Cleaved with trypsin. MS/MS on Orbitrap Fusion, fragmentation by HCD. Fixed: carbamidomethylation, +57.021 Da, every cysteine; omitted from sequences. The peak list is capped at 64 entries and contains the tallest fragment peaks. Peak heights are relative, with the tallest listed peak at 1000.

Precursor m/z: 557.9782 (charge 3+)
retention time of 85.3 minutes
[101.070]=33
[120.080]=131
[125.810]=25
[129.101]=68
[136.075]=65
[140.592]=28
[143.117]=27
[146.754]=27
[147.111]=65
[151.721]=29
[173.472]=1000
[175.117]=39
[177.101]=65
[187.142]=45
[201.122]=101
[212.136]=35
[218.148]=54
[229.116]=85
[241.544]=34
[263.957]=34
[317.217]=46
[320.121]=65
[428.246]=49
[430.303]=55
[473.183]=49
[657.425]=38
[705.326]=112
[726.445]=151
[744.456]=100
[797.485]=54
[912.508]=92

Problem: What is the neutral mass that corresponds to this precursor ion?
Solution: M = (m/z − 1.00728) × 3 = 1670.913 Da.

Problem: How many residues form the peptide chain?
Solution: Its length is 15 residues.

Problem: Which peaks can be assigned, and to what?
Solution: 101.070 imm Q | 129.101 y_1-H2O | 147.111 y_1 | 201.122 a_2 | 218.148 y_2 | 229.116 b_2 | 317.217 y_3 | 428.246 int. LSQV | 430.303 y_4 | 473.183 b_4 | 657.425 y_6 | 726.445 y_7-H2O | 744.456 y_7

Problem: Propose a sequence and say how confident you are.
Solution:
1) VEDEIQTLSQVLVAK (99%)

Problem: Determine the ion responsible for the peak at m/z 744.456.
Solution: The peak at m/z 744.456 is y_7: the last 7 residues (SQVLVAK), charge 1+.

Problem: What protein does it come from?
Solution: Tumor protein D52 (H4Q32_006036, A0ABQ8LQ14), residues 84 to 98 (not unique: other genes encoding it, 1).

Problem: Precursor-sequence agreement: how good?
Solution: m/z (calc) = 557.9770; error = +2.2 ppm.